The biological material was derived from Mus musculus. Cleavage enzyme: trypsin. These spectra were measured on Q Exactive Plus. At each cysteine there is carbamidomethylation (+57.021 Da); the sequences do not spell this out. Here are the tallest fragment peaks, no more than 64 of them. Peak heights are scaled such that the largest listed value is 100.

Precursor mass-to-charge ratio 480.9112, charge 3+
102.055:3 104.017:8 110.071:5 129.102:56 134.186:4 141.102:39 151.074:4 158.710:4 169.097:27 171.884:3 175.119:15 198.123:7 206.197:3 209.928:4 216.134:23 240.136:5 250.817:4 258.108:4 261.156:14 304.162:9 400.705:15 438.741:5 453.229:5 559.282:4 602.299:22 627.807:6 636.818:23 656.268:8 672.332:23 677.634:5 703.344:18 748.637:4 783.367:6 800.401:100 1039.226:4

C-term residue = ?
Arginine (R)

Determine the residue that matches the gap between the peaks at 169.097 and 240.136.
The distance between the peaks is 71.039, which fits the residue mass of alanine (A), 71.037.

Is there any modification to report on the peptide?
Negative.

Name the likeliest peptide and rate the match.
PAAGESKPTGGQQGR (confidence 99%)

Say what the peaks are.
m/z 800.401: y_8+
m/z 141.102: a_2+
m/z 169.097: b_2+
m/z 636.818: y_13++
m/z 216.134: int. SK
m/z 672.332: y_14++
m/z 602.299: y_6+
m/z 703.344: y_7+
m/z 175.119: y_1+
m/z 400.705: y_8++
m/z 198.123: int. SK-H2O
m/z 783.367: y_8-NH3+
m/z 627.807: y_13-H2O++
m/z 240.136: b_3+
m/z 258.108: int. AGE
m/z 102.055: Imm-E

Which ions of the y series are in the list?
y1, y6, y7, y8, y13 and y14.

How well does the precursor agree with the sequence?
Taking 480.9112 as the calculated m/z, the error equals 0.0 ppm.

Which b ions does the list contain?
b2 and b3.

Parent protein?
RNA polymerase II-associated protein 3 (Rpap3, Q9D706), residues 267 to 281.